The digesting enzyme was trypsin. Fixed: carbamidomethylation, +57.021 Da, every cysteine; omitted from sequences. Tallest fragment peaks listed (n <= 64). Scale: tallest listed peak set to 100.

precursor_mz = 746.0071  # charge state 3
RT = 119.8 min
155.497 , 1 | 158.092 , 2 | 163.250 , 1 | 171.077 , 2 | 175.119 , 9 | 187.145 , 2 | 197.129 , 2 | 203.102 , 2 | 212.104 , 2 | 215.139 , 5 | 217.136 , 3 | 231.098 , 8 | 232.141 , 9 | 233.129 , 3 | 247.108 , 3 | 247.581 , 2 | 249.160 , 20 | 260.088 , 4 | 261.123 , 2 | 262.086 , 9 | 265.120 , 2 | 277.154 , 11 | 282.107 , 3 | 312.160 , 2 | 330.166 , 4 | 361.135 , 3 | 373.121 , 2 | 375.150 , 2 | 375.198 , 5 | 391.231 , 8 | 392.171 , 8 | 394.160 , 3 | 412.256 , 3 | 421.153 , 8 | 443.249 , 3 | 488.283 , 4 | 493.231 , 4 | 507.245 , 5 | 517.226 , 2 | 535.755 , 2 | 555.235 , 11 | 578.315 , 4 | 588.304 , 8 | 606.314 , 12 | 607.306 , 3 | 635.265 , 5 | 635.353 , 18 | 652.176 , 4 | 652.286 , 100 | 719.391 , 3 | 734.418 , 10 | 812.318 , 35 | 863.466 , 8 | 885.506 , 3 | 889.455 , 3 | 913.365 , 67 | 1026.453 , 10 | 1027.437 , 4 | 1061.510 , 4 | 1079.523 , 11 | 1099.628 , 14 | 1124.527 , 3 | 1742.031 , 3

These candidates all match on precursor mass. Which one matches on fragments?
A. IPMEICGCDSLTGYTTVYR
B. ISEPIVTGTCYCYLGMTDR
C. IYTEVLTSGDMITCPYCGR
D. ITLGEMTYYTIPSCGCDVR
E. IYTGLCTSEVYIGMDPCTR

C = IYTEVLTSGDMITCPYCGR.

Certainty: very high, 99%
Peak identities:
652.286	y5
913.365	y7
812.318	y6
249.160	a2
606.314	b5
1079.523	b10
555.235	y4
277.154	b2
1026.453	y8
175.119	y1
232.141	y2
262.086	int(TC)
231.098	int(TE)
421.153	int(CPY)
392.171	y3
588.304	b5-H2O
635.265	y5-NH3
215.139	int(LT)
507.245	b4
260.088	int(SGD)
493.231	int(YTEV)
1061.510	b10-H2O
330.166	int(TEV)
578.315	a5
233.129	int(PY-CO)
443.249	int(TEVL)
394.160	int(YTE)
247.108	int(YT-H2O)
719.391	b6
361.135	int(TSGD)
187.145	int(LT-CO)
197.129	int(LT-H2O)
203.102	int(TE-CO)
261.123	int(PY)
265.120	int(YT)
158.092	y1-NH3